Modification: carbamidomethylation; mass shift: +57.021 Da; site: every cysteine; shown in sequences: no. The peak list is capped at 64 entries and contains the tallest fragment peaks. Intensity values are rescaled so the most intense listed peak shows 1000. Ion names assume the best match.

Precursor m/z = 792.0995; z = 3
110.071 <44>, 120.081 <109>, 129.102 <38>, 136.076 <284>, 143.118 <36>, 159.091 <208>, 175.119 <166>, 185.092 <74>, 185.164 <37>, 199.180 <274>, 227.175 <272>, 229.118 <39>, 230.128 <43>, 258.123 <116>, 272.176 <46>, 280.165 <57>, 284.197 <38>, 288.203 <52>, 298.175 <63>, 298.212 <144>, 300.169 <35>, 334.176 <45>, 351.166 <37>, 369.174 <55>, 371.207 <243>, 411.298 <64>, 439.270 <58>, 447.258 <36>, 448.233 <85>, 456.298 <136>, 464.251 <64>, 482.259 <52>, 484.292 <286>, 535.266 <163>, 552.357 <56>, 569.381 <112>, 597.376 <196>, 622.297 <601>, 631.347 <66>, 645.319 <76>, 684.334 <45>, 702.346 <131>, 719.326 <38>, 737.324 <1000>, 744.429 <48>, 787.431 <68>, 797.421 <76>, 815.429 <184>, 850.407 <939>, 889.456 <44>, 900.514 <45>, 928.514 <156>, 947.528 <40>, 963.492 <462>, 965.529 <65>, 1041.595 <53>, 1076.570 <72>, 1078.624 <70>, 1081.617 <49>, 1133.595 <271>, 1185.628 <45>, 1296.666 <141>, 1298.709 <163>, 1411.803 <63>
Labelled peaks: 175.119 y1, 288.203 y2, 448.233 y3, 535.266 y4, 622.297 y5, 737.324 y6, 850.407 y7, 963.492 y8, 1076.570 y9, 1133.595 y10, 1296.666 y11, 797.421 y14 2+, 889.456 y16 2+, 227.175 b2, 298.212 b3, 484.292 b4, 597.376 b5, 1078.624 b10, 1298.709 b12, 1411.803 b13, 947.528 b9-H2O, 199.180 a2, 456.298 a4, 569.381 a5, 185.092 internal-PS, 229.118 internal-ID, 230.128 internal-AW-CO, 258.123 internal-AW, 272.176 internal-WL-CO, 280.165 internal-LPS-H2O, 284.197 internal-GLL, 298.175 internal-LPS, 300.169 internal-WL, 334.176 internal-LYG, 369.174 internal-PSPS, 371.207 internal-LAW, 447.258 internal-LYGL, 482.259 internal-PSPSL, 631.347 internal-PSLYGL, 645.319 internal-PSPSLY, 136.076 imm. Y, 159.091 imm. W
Likeliest peptide: LLAWLPSPSLYGLLIDSSCIR, probability 99%
Molecular formula: C110H176N26O30S | Calculated monoisotopic mass: 2373.2766 Da | Explained intensity: 83% | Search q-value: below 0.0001 | Taxon: Mus musculus

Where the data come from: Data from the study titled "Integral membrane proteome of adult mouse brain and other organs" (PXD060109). The material is from Mus musculus. Sample details: genotype: wild type; material: spleen; extract: integral membrane fraction (carbonate-extracted); time: adult. The sample was digested using trypsin.